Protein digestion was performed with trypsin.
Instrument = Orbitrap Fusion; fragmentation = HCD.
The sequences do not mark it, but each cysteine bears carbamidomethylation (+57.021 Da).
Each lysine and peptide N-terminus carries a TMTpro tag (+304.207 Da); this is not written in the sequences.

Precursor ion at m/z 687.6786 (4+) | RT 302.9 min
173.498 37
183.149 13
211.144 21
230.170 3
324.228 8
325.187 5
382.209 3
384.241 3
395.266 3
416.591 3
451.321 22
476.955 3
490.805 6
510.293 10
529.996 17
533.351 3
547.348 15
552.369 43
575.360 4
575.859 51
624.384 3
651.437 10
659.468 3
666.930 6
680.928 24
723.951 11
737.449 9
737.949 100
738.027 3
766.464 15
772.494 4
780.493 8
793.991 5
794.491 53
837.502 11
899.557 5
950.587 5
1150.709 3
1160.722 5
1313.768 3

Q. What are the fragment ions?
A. int PL-CO = 183.149 | int PL = 211.144 | int IPL = 324.228 | int PLN = 325.187 | int GPLN = 382.209 | int PLLA = 395.266 | y1 = 451.321 | b4^2 = 490.805 | int PLLAD = 510.293 | b5^2 = 547.348 | y2 = 552.369 | b6^2 = 575.859 | b7^2 = 624.384 | y3 = 651.437 | b8^2 = 680.928 | b9^2 = 737.949 | y4 = 766.464 | b10^2 = 794.491 | y5 = 837.502 | b12^2 = 899.557 | y6 = 950.587 | b6 = 1150.709 | y8 = 1160.722

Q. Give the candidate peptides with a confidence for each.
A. KEGGLGPLNIPLLADVTK (firm)

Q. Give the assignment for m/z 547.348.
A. The peak at m/z 547.348 is assigned to b5^2, which represents the first 5 residues (KEGGL), charge 2+.

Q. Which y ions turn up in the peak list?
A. y1, y2, y3, y4, y5, y6 and y8.

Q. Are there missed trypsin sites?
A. The missed-cleavage count is 1, with no cut after K1.

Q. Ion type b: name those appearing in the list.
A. b4, b5, b6, b7, b8, b9, b10 and b12.